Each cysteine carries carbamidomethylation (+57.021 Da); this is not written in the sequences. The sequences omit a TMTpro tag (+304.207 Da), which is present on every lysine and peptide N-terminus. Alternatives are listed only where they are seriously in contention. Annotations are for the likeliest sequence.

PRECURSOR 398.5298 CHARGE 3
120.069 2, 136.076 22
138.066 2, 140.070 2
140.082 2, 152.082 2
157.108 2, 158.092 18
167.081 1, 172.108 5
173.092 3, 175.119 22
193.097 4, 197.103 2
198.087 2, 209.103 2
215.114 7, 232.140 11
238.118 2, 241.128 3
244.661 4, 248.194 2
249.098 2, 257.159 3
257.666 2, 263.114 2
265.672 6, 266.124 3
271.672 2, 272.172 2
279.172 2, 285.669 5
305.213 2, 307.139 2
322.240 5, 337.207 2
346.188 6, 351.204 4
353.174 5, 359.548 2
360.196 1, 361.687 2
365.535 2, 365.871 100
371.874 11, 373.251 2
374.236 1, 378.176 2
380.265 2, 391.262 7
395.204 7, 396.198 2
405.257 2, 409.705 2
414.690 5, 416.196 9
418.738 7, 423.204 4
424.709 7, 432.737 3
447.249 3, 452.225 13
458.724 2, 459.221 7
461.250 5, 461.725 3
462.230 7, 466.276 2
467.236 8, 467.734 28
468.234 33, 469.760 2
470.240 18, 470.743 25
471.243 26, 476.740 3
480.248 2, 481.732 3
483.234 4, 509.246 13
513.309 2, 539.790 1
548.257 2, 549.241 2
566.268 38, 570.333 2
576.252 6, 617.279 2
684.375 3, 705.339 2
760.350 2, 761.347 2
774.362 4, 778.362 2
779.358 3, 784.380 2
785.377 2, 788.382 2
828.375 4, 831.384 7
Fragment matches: 175.119 -> y1 | 232.140 -> y2 | 395.204 -> y3 | 452.225 -> y4 | 509.246 -> y5 | 566.268 -> y6 | 361.687 -> y7 2+ | 157.108 -> y1-H2O | 158.092 -> y1-NH3 | 215.114 -> y2-NH3 | 378.176 -> y3-NH3 | 549.241 -> y6-NH3 | 705.339 -> y7-NH3 | 353.174 -> y7-NH3 2+ | 265.672 -> b2-H3PO4 2+ | 351.204 -> b5-H3PO4 2+ | 432.737 -> b6-H3PO4 2+ | 461.250 -> b7-H3PO4 2+ | 365.871 -> parent-H3PO4 3+ | 136.076 -> Imm-Y | 305.213 -> tag ion
Call: S(ph)RGGGYGR
Conf.: high
Molecular formula: C40[13C]7H78N15[15N]2O17P; Monoisotopic mass: 1192.5675 Da; Precursor mass error: +0.1 ppm; Intensity explained: 44%; Bond coverage: 7 of 7; Species: Homo sapiens; Precursor neutral mass: 1192.568 Da

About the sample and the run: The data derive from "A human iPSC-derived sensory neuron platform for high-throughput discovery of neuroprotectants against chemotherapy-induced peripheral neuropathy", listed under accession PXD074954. Material from Homo sapiens was analysed. Protein digestion was performed with trypsin. Spectra from Orbitrap Ascend, fragmentation method HCD.